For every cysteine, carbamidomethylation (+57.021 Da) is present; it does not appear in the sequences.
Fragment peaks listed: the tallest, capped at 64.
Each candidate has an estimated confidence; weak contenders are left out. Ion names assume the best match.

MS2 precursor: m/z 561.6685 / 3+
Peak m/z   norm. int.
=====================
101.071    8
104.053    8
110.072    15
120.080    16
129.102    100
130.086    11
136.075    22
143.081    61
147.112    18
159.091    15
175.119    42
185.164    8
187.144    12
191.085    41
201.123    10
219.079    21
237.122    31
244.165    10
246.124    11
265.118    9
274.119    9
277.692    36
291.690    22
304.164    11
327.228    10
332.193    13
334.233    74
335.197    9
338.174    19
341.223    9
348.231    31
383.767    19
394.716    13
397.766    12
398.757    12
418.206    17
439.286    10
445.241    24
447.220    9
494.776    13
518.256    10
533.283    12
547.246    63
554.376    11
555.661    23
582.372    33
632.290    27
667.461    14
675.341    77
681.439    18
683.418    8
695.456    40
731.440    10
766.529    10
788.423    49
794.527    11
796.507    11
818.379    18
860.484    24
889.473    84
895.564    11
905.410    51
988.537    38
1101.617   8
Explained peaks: [(175.119, "y1"), (304.164, "y2"), (418.206, "y3"), (547.246, "y4"), (675.341, "y5"), (338.174, "y5++"), (788.423, "y6"), (394.716, "y6++"), (889.473, "y7"), (445.241, "y7++"), (988.537, "y8"), (494.776, "y8++"), (1101.617, "y9"), (582.372, "b5"), (291.690, "b5++"), (695.456, "b6"), (348.231, "b6++"), (794.527, "b7"), (397.766, "b7++"), (895.564, "b8"), (265.118, "y4-H2O++"), (439.286, "b8-H2O++"), (554.376, "a5"), (667.461, "a6"), (766.529, "a7"), (555.661, "precursor-H2O+++"), (201.123, "int. VT")]
Call: RKTPVIVTLKENER (prob. 0.98)
Mods: none | Formula: C73H131N23O22 | Calculated mass: 1681.9839 Da | Intensity explained: 47% | Protein: Hypoxia up-regulated protein 1 (HYOU1, Q9Y4L1) | Residues: 66-79 | Protein's organism: Homo sapiens | Measured neutral mass: 1681.984 Da | Residues whose order the peaks leave open: R1-V5
Further peaks fit a co-eluting peptide: SMSWNADGQK [z=2] - y1 147.112, b2 219.079, y3 332.193, y4 447.220, y5 518.256, y7 818.379, y8 905.410

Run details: Taxon: Homo sapiens. Conditions of this sample: material: ejaculated spermatozoa. The enzyme used for digestion was trypsin. Fragmented using HCD.